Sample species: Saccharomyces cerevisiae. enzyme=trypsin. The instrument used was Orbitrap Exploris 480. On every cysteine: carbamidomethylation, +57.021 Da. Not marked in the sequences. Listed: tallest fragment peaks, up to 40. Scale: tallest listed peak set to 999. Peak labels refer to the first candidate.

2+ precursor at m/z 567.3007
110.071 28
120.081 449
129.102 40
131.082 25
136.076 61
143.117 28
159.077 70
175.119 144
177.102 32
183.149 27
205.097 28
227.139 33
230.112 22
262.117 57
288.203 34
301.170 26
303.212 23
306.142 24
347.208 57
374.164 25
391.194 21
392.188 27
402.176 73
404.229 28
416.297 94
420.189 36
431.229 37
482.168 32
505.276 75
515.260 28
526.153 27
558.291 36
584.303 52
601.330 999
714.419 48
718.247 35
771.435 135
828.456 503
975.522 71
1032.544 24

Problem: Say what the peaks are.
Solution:
y1 +R 175.119
y3 +TD 391.194
y5 +PI 601.330
y5++ 301.170
y6 +I 714.419
y7 +G 771.435
y8 +G 828.456
y9 +F 975.522
y10 +G 1032.544
b2 +TG 159.077
b3 +F 306.142
b5 +GG 420.189
y3-NH3 374.164
y5-NH3 584.303
b5-H2O 402.176
b6-H2O 515.260
a2 131.082
prec-H2O++ 558.291
int(GF-CO) 177.102
int(GF) 205.097
int(GFG) 262.117
imm(F) 120.081

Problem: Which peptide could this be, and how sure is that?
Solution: TGFGGIPITDR [high, 99%]